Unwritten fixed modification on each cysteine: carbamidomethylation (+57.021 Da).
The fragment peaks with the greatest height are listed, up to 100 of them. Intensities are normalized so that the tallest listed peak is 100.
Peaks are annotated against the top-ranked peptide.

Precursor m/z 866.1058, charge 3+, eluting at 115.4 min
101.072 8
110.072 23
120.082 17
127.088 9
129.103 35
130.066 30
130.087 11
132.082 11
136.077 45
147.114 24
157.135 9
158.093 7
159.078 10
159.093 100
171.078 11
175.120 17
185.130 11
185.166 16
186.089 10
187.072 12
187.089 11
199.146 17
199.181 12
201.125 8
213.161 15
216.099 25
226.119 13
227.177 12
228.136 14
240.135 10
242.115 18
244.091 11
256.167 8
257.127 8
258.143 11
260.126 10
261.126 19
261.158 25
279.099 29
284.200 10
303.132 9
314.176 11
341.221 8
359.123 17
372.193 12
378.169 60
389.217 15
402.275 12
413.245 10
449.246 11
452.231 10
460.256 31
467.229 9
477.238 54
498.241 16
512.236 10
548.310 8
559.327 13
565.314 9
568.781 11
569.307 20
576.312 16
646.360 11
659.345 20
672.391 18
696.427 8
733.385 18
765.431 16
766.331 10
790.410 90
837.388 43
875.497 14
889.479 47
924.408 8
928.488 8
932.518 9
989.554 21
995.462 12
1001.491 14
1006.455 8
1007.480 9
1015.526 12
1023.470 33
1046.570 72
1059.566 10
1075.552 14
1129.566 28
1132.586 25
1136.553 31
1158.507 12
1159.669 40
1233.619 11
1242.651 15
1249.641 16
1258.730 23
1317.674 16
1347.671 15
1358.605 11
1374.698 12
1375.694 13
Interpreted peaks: y1 +K = 147.114 | y3 +GG = 261.158 | y4 +Q = 389.217 | y5 +A = 460.256 | y6 +V = 559.327 | y7 +S = 646.360 | y8 +S = 733.385 | y9 +G = 790.410 | y10 +V = 889.479 | y11 +W = 1075.552 | y12 +G = 1132.586 | y13 +T = 1233.619 | y14 +N = 1347.671 | b2 +IS = 201.125 | b4 +EH = 467.229 | b8 = 837.388 | b9 +W = 1023.470 | b9++ = 512.236 | b10 +L = 1136.553 | b10++ = 568.781 | b11 +L = 1249.641 | y1-H2O = 129.103 | y1-NH3 = 130.087 | y4-NH3 = 372.193 | b9-NH3 = 1006.455 | internal-ANA = 257.127 | internal-LLN = 341.221 | Q immonium = 101.072 | H immonium = 110.072 | W immonium = 159.093
Likeliest peptide: ISEHNANAWLLNTGWVGSSVAQGGK
Certainty: 0.99
Runners-up: none close
Modified residues: none
Explained intensity: 38%
Cleavages seen: 18 of 24
Protein match: Phosphoenolpyruvate carboxykinase (ATP) (PCK1, A0A1D8PRM7)
Taxon: Candida albicans
Observed mass: 2595.296 Da
Order not fixed by the main ion series: I1-S2, E3-H4, N5-A8

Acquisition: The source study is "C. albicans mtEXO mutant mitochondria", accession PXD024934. The sample derives from Candida albicans. Recorded for this sample: material: isolated mitochondria; extract: FASP trypsin digest. The enzyme used for digestion was trypsin. Fragment spectra were generated by HCD and measured on LTQ Orbitrap Elite.